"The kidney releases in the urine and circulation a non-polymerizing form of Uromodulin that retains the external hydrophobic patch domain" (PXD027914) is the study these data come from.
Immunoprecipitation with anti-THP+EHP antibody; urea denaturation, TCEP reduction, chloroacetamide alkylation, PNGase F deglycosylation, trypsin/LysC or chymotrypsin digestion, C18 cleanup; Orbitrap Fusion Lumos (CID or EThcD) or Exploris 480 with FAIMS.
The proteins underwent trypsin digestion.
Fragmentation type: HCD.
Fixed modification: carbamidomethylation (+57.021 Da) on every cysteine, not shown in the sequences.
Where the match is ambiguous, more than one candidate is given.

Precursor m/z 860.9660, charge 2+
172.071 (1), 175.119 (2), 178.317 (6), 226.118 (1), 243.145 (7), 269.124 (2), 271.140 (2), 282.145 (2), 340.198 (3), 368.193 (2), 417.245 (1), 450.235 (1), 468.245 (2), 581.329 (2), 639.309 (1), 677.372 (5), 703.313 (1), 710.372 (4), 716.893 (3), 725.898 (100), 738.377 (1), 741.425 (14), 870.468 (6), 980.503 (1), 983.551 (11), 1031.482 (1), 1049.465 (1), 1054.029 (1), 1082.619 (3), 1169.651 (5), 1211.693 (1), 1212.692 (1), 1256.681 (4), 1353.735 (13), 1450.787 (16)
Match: GGGVPPSSVLEPQVLER
Probability: 0.99
Modifications: none
Elemental formula: C75H125N21O25
Theoretical neutral mass: 1719.9155 Da
Matched intensity: 91%
Bond coverage: 11 of 16
Neutral mass: 1719.917 Da
Residues whose order the peaks leave open: P12-V14, L15-E16
Explained peaks:
725.898: y13²⁺
1450.787: y13
741.425: y6
1353.735: y12
983.551: y8
243.145: a4
870.468: y7
1169.651: y10
677.372: y12²⁺
1256.681: y11
1082.619: y9
716.893: y13-H2O²⁺
340.198: a5
271.140: b4
368.193: b5
468.245: internal LEPQ
175.119: y1
581.329: internal PPSSVL
282.145: internal PPS
172.071: b3
417.245: y3
980.503: b11
738.377: b9
639.309: b8
226.118: internal PQ